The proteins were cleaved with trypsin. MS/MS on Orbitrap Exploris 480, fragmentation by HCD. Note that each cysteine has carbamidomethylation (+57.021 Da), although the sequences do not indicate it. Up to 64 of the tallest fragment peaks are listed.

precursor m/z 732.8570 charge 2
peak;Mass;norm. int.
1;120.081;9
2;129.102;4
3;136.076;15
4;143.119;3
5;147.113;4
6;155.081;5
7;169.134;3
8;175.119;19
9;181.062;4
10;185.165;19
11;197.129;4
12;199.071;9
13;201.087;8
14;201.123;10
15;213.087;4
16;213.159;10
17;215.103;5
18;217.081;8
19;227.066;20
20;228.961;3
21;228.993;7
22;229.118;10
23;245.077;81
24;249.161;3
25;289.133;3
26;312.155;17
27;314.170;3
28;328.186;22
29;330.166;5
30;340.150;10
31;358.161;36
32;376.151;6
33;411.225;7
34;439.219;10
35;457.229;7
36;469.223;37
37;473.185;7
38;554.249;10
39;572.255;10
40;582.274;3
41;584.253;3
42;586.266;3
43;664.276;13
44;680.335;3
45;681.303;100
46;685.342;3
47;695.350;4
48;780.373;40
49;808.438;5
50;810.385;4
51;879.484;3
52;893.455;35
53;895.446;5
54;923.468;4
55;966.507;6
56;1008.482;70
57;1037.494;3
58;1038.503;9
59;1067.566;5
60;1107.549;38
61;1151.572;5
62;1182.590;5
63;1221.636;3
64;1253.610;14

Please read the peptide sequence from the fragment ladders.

Precursor record: m/z 732.8570 | charge 2+ | neutral mass 1463.699 Da.

The y ladder begins at 19.018 (water plus a proton) and is read from the C-terminus:
y1 175.119: +156.101 = R
y3 469.223: +294.104 = perhaps F + M(+15.99), or M + Y (order unknown)
y4 584.253: +115.030 = D
y5 681.303: +97.050 = P
y6 780.373: +99.070 = V
y7 893.455: +113.082 = L/I
y8 1008.482: +115.027 = D
y9 1107.549: +99.067 = V
Delta (MH+ - last y): 357.16 = a gap, not read here

Series: b; read from: N-terminus; start: a proton (1.007):
b2 245.077: +244.070 = perhaps D + E, or M(+15.99) + P (order unknown)
b3 358.161: +113.084 = L/I
b4 457.229: +99.068 = V
b5 572.255: +115.026 = D
b6 685.342: +113.087 = L/I

That gives [gap 244.070]LVDLVPD[gap 294.104]R; these steps do not settle the rest. Any L could be I.

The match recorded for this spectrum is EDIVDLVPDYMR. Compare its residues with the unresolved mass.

244.070 = ED (calculated 244.070)
294.104 = YM (calculated 294.104)
Whole peptide: calculated 1463.697 Da, measured 1463.699.

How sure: 99%
Fragment annotation:
imm. Y: 136.08
int. VP-CO: 169.13
y(1): 175.12
int. IV-CO: 185.17
int. VP: 197.13
int. DI-CO: 201.12
int. PD: 213.09
int. IV: 213.16
int. VD: 215.10
a(2): 217.08
b(2)-H2O: 227.07
int. DI: 229.12
b(2): 245.08
y(2)-NH3: 289.13
int. VPD: 312.16
int. DIV: 328.19
a(3): 330.17
b(3)-H2O: 340.15
b(3): 358.16
int. PDY: 376.15
b(4)-H2O: 439.22
b(4): 457.23
y(3): 469.22
b(5)-H2O: 554.25
b(5): 572.26
y(4): 584.25
y(5)-NH3: 664.28
y(5): 681.30
b(6): 685.34
y(6): 780.37
y(7): 893.46
y(8): 1008.48
y(9): 1107.55